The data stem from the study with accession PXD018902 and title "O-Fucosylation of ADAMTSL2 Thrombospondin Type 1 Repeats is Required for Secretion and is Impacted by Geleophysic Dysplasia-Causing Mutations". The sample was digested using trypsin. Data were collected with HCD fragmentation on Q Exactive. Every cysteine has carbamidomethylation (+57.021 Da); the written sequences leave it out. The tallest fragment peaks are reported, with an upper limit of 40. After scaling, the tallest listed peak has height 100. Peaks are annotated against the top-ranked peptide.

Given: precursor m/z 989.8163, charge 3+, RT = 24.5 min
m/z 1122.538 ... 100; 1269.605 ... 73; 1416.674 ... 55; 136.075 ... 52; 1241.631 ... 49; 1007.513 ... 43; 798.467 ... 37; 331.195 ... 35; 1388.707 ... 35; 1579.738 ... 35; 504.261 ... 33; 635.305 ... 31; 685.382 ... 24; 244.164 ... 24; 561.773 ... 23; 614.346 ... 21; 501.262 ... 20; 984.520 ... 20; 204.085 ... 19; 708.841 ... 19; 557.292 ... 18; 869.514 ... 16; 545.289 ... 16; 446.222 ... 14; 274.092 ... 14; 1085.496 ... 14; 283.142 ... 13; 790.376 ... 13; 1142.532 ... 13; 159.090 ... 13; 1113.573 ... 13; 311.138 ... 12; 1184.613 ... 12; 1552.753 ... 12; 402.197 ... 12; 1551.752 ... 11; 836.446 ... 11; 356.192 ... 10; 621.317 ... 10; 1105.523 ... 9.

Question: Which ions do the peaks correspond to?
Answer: 244.164 y2 +PK | 331.195 y3 +S | 446.222 y4 +D | 545.289 y5 +V | 836.446 y7 +YK | 1007.513 y9 +GN | 504.261 y9^2 | 1122.538 y10 +N(deam) | 561.773 y10^2 | 1269.605 y11 +F | 635.305 y11^2 | 1416.674 y12 +F | 708.841 y12^2 | 1579.738 y13 +Y | 790.376 y13^2 | 1085.496 y19^2 | 402.197 b4 | 501.262 b5 +V | 614.346 b6 +L | 685.382 b7 +A | 798.467 b8 +L | 869.514 b9 +A | 984.520 b10 +D | 1113.573 b11 +E | 557.292 b11^2 | 1184.613 b12 +A | 1241.631 b13 +G | 621.317 b13^2 | 1388.707 b14 +F | 1551.752 b15 +Y | 1105.523 y10-17 | 283.142 int. FY-28 | 311.138 int. FY | 136.075 imm(Y) | 1552.753 b15 iso1

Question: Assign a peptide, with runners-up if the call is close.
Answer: KSADVLALADEAGFYFFN(deam)GNYKVDSPK (99%)